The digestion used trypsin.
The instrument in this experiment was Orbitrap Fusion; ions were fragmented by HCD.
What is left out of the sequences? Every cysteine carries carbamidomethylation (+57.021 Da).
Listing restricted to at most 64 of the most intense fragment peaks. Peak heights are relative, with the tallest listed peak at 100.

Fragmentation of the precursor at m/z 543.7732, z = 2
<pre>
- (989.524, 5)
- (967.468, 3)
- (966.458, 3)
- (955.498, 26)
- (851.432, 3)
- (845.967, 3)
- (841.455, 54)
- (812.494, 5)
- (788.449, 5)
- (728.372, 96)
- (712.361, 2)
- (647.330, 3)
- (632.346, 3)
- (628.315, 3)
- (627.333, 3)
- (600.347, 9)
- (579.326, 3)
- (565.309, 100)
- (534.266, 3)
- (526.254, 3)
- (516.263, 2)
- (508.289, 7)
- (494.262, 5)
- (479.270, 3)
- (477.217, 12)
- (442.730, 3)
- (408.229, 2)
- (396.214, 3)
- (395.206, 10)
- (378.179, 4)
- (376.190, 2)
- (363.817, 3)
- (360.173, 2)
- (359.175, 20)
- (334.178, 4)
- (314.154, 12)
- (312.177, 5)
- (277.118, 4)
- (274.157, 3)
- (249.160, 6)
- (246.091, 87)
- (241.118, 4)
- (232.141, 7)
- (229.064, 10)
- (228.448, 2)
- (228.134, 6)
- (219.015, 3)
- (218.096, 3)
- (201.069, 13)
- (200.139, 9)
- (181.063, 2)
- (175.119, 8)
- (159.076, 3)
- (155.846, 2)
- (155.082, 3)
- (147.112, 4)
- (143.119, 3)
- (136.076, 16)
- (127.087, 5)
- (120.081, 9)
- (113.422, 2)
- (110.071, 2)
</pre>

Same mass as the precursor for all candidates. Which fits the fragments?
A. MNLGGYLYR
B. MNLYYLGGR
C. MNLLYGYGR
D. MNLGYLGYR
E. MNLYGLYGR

Choice E, MNLYGLYGR. The matched b and y ions number 6 for A, 8 for B, 8 for C, 8 for D and 10 for E.

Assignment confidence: firm
Labelled peaks:
  175.119 y1
  232.141 y2
  395.206 y3
  508.289 y4
  565.309 y5
  728.372 y6
  841.455 y7
  955.498 y8
  246.091 b2
  359.175 b3
  378.179 y3-NH3
  229.064 b2-NH3
  218.096 a2
  200.139 NL-CO internal
  228.134 NL internal
  334.178 LYG internal
  136.076 immonium Y